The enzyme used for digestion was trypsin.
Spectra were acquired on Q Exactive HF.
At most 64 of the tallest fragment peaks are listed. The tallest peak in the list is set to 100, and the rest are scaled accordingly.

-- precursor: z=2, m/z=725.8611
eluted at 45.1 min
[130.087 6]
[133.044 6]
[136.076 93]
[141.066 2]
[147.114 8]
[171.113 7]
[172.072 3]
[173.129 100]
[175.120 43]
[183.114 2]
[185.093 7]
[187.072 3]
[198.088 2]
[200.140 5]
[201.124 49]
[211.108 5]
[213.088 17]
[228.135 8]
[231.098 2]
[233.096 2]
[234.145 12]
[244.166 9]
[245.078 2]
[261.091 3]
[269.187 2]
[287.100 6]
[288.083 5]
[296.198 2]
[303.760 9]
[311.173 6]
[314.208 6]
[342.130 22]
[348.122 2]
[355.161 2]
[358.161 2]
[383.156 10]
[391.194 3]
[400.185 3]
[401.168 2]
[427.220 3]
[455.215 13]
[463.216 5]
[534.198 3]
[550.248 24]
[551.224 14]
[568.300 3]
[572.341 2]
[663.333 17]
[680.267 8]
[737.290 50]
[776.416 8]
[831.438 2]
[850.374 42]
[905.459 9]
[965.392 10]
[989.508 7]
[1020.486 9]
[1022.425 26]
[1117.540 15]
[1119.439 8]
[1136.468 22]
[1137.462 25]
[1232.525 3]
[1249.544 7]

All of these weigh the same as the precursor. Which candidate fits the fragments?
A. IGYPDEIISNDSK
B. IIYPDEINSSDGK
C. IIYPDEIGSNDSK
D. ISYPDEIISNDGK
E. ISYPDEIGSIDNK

IGYPDEIISNDSK, candidate A. Per candidate, the matched b and y ions number 10 for A, 1 for B, 4 for C, 2 for D and 2 for E.

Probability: 99%
Marked peaks:
- y1-NH3, 130.09
- immonium Y, 136.08
- y1, 147.11
- b2, 171.11
- y2, 234.15
- internal-PDE, 342.13
- internal-DEI, 358.16
- internal-PDEI, 455.22
- y4, 463.22
- y5, 550.25
- internal-PDEII, 568.30
- y6, 663.33
- y7, 776.42
- y8, 905.46
- y9, 1020.49
- y10, 1117.54
Apparently also in the isolation window: SLLNGDIGEC[Carbamidomethyl]TDR, charge 2, m/z 725.34; its peaks: y1 175.12, b2 201.12, b3 314.21, y3 391.19, y4 551.22, y5 680.27, y6 737.29, y7 850.37, y9 1022.43, y10 1136.47, y11 1249.54